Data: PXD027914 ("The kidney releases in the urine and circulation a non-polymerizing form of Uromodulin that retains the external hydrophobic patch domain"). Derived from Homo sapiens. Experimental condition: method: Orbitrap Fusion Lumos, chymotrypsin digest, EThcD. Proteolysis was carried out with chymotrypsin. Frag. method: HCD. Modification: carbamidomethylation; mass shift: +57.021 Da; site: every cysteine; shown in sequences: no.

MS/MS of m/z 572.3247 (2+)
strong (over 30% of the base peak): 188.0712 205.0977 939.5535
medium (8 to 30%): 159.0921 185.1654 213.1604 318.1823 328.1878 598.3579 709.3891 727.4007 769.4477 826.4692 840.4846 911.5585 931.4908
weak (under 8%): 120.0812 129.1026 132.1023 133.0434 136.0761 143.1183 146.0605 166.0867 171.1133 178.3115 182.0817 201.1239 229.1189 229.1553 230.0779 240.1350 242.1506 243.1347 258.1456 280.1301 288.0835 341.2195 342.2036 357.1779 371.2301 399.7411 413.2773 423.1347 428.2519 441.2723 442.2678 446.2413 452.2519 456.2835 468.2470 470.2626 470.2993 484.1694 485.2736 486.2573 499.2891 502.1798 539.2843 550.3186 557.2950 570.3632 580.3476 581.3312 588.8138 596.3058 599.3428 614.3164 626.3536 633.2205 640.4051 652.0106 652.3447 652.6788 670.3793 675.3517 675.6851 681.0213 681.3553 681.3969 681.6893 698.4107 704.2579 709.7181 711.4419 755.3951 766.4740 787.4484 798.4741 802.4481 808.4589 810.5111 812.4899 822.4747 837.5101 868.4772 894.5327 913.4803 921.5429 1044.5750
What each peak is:
- y1, 205.0977
- y2, 318.1823
- y4, 446.2413
- y7, 802.4481
- y8, 931.4908
- y9, 1044.5750
- b2, 213.1604
- b3, 342.2036
- b4, 470.2993
- b5, 599.3428
- b6, 698.4107
- b7, 769.4477
- b8, 826.4692
- b9, 939.5535
- y8-H2O, 913.4803
- b5-H2O, 581.3312
- b8-H2O, 808.4589
- b9-H2O, 921.5429
- a2, 185.1654
- a8, 798.4741
- a9, 911.5585
- int. VA-CO, 143.1183
- int. VA, 171.1133
- int. EV-CO, 201.1239
- int. EV, 229.1189
- int. EK-H2O, 240.1350
- int. AGL, 242.1506
- int. LE, 243.1347
- int. EK, 258.1456
- int. VAGL, 341.2195
- int. EVAG, 357.1779
- int. LEK, 371.2301
- int. KEVA, 428.2519
- int. EKEV, 486.2573
- W immonium, 159.0921
Matches:
1. VLEKEVAGLW (firm)
Precursor mass error: +1.1 ppm
Share of listed intensity explained: 51%
Bonds covered: 9 of 9
Taxon: Homo sapiens
Measured neutral mass: 1142.635 Da
Order taken from the database: none